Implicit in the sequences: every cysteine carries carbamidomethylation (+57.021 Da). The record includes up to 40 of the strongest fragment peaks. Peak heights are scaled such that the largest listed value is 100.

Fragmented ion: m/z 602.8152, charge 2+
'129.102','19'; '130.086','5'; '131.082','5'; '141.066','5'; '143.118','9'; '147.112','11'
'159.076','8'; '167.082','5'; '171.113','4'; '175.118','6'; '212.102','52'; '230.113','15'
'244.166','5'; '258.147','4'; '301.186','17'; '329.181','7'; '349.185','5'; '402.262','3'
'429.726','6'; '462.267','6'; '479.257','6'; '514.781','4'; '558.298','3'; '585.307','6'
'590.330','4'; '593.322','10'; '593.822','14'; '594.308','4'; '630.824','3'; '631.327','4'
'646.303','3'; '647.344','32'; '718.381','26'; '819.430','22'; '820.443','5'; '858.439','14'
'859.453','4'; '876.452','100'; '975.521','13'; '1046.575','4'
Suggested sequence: ASAVGTAGQLSSR
Est. probability: 0.99
PTMs: none
Monoisotopic mass: 1203.6208 Da
Error: -4.1 ppm
Bonds covered: 10 of 12
Taxon: Cricetulus griseus
Precursor neutral mass: 1203.616 Da
Fragment matches:
y1 175.118
y3 349.185
y4 462.267
y5 590.330
y6 647.344
y7 718.381
y8 819.430
y9 876.452
y10 975.521
b2 159.076
b3 230.113
b4 329.181
y9-H2O 858.439
y9-H2O^2 429.726
y10-H2O^2 479.257
y11-H2O^2 514.781
b2-H2O 141.066
b3-H2O 212.102
a2 131.082
a4 301.186
p-NH3^2 594.308
int. AV-CO 143.118
int. AV 171.113

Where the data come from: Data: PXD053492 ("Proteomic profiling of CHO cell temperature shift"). Taxon: Cricetulus griseus. The digestion used trypsin. Instrument: Orbitrap Eclipse; fragmentation: HCD.